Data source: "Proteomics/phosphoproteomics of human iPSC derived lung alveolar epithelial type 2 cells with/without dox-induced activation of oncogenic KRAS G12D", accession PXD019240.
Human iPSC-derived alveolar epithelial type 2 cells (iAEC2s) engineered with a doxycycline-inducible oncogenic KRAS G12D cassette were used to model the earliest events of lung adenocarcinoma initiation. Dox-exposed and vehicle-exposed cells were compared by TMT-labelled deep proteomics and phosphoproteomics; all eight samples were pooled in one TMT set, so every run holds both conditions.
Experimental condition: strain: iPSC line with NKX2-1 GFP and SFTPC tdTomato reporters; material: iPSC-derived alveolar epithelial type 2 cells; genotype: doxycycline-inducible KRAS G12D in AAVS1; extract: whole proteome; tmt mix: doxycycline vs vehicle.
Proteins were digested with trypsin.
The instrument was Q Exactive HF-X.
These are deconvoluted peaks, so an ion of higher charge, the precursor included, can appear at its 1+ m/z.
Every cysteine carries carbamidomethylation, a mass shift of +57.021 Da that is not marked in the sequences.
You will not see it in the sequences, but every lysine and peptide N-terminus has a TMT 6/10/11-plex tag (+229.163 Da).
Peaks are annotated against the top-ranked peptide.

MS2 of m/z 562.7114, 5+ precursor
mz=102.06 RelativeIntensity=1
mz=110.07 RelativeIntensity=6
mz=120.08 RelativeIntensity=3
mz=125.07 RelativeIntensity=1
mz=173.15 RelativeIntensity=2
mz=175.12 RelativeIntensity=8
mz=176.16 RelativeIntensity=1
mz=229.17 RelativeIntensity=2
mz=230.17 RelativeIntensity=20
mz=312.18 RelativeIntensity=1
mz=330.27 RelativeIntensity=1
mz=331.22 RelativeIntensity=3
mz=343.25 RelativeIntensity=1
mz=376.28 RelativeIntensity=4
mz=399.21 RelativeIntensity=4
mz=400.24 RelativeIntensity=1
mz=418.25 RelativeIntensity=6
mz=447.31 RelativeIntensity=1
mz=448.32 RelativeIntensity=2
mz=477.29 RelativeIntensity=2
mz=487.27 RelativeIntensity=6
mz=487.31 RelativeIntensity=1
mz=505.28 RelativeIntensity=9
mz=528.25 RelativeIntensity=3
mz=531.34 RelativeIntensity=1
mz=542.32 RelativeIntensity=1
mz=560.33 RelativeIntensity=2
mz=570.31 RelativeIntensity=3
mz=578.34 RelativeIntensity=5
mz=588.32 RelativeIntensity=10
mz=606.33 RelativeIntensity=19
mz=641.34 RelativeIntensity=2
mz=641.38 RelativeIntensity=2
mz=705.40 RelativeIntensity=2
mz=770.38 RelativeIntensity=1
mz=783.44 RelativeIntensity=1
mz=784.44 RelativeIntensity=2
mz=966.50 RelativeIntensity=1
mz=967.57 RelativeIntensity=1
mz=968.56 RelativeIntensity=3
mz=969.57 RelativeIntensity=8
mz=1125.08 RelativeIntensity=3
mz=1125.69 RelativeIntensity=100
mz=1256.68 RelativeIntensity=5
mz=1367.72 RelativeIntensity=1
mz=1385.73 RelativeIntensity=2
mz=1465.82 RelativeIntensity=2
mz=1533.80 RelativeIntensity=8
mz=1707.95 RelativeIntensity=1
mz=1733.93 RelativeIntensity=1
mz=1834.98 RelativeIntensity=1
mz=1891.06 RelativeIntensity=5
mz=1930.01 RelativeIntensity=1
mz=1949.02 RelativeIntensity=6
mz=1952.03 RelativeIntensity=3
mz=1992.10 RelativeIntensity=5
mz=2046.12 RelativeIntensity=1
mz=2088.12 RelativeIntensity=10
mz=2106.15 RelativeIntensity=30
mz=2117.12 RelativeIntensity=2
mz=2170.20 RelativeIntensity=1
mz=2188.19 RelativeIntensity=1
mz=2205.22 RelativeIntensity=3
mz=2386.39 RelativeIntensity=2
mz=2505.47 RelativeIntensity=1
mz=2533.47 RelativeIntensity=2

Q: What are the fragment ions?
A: 102.06 Imm-E | 110.07 Imm-H | 120.08 Imm-F | 175.12 y_1 | 230.17 cleaved tag | 312.18 y_2 | 331.22 b_1 | 399.21 y_3 | 400.24 b_2-H2O | 418.25 b_2 | 477.29 a_3 | 487.27 b_3-H2O | 505.28 b_3 | 528.25 y_4 | 578.34 a_4 | 588.32 b_4-H2O | 606.33 b_4 | 641.34 y_5 | 705.40 b_5 | 770.38 y_6 | 1256.68 y_8 | 1367.72 y_9-H2O | 1385.73 y_9 | 2088.12 y_13-NH3

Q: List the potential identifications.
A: TSSTVNTKFEKEELESHR
Certainty: almost certain, 99%

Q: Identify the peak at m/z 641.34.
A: m/z 641.34 is labelled y_5, which refers to the last 5 residues (LESHR), charge 1+.

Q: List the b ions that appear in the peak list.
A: b1, b2, b3, b4 and b5.

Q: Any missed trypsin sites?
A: 2, after K8 and K11.

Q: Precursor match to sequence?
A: Theory gives m/z 562.7118; the error is then -0.7 ppm.